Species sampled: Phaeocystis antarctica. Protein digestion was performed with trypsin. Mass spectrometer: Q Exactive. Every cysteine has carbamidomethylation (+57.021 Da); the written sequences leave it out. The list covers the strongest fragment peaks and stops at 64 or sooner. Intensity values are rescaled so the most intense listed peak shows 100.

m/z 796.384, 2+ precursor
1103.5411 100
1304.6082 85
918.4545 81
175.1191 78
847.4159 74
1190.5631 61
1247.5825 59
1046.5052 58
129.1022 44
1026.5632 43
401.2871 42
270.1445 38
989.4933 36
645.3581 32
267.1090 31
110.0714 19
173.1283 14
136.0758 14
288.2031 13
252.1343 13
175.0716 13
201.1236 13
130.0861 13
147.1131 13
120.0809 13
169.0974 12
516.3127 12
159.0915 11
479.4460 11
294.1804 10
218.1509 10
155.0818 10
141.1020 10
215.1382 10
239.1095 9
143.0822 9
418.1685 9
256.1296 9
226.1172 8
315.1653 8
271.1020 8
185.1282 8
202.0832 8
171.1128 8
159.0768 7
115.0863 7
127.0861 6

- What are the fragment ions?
    175.1191 y1
  288.2031 y2
  401.2871 y3
  516.3127 y4
  645.3581 y5
  847.4159 y7
  918.4545 y8
  989.4933 y9
  1046.5052 y10
  1103.5411 y11
  1190.5631 y12
  1247.5825 y13
  1304.6082 y14
  175.0716 b2
  270.1445 b3-H2O
  115.0863 internal AA-CO
  143.0822 internal AA
  159.0768 internal AS
  171.1128 internal LG
  173.1283 internal SL-CO
  201.1236 internal SL
  202.0832 internal GGS
  315.1653 internal SLGG

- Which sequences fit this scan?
  - SSLGGSGGAASDEDILR - 99%

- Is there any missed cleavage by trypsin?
  No site was missed.